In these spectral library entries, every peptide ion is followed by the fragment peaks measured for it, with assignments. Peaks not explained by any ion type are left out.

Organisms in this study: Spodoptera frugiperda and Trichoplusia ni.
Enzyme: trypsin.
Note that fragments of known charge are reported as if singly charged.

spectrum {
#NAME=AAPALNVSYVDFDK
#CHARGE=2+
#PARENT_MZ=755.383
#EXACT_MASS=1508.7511
169.097;999 <int AP>
141.102;528 <int AP-CO>
873.398;473 <y_7>
282.181;338 <int PAL>
524.235;332 <y_4>
120.081;279 <imm. F>
1086.510;279 <y_9>
409.209;270 <y_3>
396.223;258 <int PALN>
147.113;218 <y_1>
240.134;214 <b_3>
262.140;213 <y_2>
1199.595;207 <y_10>
972.467;191 <y_8>
623.303;180 <y_5>
129.102;175 <y_1-H2O>
115.087;154 <a_2>
786.366;149 <y_6>
136.076;147 <imm. Y>
311.172;137 <b_4>
1270.633;131 <y_11>
251.103;123 <int SY>
495.294;113 <int PALNV>
130.087;110 <y_1-NH3>
228.135;107 <int LN>
1367.678;87 <y_12>
}
Match probability: 0.99

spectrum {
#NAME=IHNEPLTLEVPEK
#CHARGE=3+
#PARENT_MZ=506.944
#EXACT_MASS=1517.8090
110.072;999 <imm. H>
129.103;695 <y_1-H2O>
373.209;542 <y_3>
147.113;485 <y_1>
130.087;311 <y_1-NH3>
494.237;225 <b_4>
251.151;176 <b_2>
591.290;135 <b_5>
}
Match probability: 0.99

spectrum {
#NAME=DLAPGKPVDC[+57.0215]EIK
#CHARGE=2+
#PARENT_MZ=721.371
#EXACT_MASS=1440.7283
860.417;999 <y_7>
229.118;821 <b_2>
201.123;804 <a_2>
129.102;792 <y_1-H2O>
1142.585;771 <y_10>
283.176;615 <int PGK>
186.123;346 <int GK>
147.113;297 <y_1>
1441.733;208 <precursor>
549.269;186 <y_4>
601.227;177 <int PVDC[+57.0215]E>
260.196;173 <y_2>
130.086;161 <y_1-NH3>
1045.533;152 <y_9>
988.511;120 <y_8>
1213.622;110 <y_11>
300.155;110 <b_3>
714.311;95 <int PVDC[+57.0215]EI>
155.081;86 <int PG>
594.325;83 <int PGKPVD>
664.293;71 <y_5>
}
Match probability: 0.99

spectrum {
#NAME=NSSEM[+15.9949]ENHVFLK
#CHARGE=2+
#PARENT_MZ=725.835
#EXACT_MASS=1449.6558
147.113;999 <y_1>
202.082;615 <b_2>
129.102;593 <y_1-H2O>
407.265;537 <y_3>
130.086;526 <y_1-NH3>
174.087;503 <a_2>
260.197;480 <y_2>
969.518;298 <y_8-CH4SO>
110.072;217 <imm. H>
1249.587;216 <y_10>
506.334;201 <y_4>
1033.518;188 <y_8>
886.484;180 <y_7>
757.434;178 <y_6>
120.081;170 <imm. F>
1185.590;166 <y_10-CH4SO>
271.104;156 <b_3-H2O>
643.395;150 <y_5>
}
Match probability: 0.99

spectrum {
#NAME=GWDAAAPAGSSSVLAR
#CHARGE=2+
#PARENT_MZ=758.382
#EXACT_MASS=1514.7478
944.516;999 <y_10>
1015.553;234 <y_11>
359.135;187 <b_3>
175.119;179 <y_1>
226.119;156 <int PAG>
244.109;155 <b_2>
159.092;140 <imm. W>
1086.590;118 <y_12>
258.109;94 <int DAA>
430.172;91 <b_4>
216.113;84 <a_2>
776.426;80 <y_8>
501.209;65 <b_5>
847.462;59 <y_9>
302.114;49 <int WD>
169.097;49 <int AP>
143.082;47 <int AA>
187.071;41 <int DA>
1157.629;39 <y_13>
926.506;37 <y_10-H2O>
}
Match probability: 0.99